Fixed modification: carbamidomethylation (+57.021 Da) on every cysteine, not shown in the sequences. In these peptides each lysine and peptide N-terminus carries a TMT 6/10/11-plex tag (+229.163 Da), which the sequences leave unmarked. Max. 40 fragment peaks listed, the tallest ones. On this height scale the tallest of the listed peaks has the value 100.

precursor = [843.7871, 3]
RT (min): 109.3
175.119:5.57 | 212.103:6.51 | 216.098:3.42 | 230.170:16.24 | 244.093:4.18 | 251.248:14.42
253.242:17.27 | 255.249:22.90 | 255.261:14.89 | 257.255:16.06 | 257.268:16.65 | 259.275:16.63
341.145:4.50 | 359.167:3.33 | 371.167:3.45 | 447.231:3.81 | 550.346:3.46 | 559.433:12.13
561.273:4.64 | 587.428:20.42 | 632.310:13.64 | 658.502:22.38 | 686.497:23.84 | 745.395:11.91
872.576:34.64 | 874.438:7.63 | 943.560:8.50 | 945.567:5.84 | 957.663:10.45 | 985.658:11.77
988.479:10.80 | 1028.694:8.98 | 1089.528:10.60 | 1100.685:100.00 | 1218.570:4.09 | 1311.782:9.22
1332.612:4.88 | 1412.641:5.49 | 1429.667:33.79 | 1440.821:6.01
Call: KVWLDPNETNEIANANSR (prob. 99%)
Elemental formula: C104[13C]8H179N29[15N]2O35
Calculated mass: 2528.3389 Da
Precursor mass error: +0.2 ppm
Bond coverage: 15 of 17
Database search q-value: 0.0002
Neutral mass: 2528.339 Da
Order not shown by the fragments: A15-S17
Explained peaks: 175.119 -> y1+ | 447.231 -> y4+ | 561.273 -> y5+ | 632.310 -> y6+ | 745.395 -> y7+ | 874.438 -> y8+ | 988.479 -> y9+ | 1089.528 -> y10+ | 1218.570 -> y11+ | 1332.612 -> y12+ | 1429.667 -> y13+ | 587.428 -> b1+ | 686.497 -> b2+ | 872.576 -> b3+ | 985.658 -> b4+ | 1100.685 -> b5+ | 1311.782 -> b7+ | 1440.821 -> b8+ | 359.167 -> y3-NH3+ | 1412.641 -> y13-NH3+ | 559.433 -> a1+ | 658.502 -> a2+ | 957.663 -> a4+ | 212.103 -> int. PN | 216.098 -> int. TN | 244.093 -> int. NE | 341.145 -> int. PNE | 371.167 -> int. ANAN | 230.170 -> whole tag

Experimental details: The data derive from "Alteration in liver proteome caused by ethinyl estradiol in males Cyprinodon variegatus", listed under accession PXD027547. Species of origin: Cyprinodon variegatus. Conditions of this sample: run type: fraction series; material: liver; sex: male; TMT mix: 5 ethinyl estradiol 100 ng/L pools and 5 solvent control (DMSO) pools; time: 7 days exposure. Enzyme: trypsin. Data were collected on LTQ Orbitrap Elite.